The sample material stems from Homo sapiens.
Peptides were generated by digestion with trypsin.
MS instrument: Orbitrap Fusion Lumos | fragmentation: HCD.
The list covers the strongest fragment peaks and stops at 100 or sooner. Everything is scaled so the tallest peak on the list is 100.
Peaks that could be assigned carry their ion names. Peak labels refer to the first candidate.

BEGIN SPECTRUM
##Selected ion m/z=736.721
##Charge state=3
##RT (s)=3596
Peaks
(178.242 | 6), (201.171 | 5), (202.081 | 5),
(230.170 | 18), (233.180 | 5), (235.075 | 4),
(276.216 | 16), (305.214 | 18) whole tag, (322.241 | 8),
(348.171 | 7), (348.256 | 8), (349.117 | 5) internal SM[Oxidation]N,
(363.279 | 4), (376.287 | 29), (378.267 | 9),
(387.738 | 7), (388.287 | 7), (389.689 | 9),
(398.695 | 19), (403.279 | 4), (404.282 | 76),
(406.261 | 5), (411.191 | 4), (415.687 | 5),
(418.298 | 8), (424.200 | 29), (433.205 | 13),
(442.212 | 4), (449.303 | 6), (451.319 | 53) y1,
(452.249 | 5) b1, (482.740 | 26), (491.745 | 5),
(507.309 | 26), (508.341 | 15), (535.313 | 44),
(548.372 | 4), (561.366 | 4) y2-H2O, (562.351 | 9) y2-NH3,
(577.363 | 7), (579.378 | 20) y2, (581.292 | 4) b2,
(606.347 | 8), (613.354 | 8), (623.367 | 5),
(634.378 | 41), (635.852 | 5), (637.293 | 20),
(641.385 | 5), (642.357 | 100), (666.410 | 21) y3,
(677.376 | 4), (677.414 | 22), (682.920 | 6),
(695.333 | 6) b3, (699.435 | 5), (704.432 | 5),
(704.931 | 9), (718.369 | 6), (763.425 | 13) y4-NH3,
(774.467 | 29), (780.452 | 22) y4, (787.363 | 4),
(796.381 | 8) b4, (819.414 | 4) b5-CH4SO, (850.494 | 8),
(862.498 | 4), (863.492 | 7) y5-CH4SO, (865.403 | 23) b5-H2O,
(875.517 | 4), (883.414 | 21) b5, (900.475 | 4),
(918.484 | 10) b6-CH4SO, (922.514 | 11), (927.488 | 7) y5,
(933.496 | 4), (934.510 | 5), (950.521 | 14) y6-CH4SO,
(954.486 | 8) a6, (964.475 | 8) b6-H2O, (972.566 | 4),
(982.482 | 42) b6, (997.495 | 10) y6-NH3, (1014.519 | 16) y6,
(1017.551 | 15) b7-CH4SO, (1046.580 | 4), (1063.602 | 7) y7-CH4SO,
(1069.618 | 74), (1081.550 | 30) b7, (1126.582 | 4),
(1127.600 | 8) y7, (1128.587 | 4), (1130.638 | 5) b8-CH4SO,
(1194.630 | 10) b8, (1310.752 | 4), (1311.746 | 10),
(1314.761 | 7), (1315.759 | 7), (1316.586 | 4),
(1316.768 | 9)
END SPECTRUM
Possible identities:
- [TMTpro]-M[Oxidation]ENTSVVLSM[Oxidation]NSQK[TMTpro]	0.99
PTMs: a TMTpro tag on the N-terminus, oxidation on M1, oxidation on M10 and a TMTpro tag on K14; Chemical formula: C79[13C]14H160N20[15N]4O32S2; Explained intensity: 33%; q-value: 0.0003; Taxon: Homo sapiens; Neutral mass: 2207.141 Da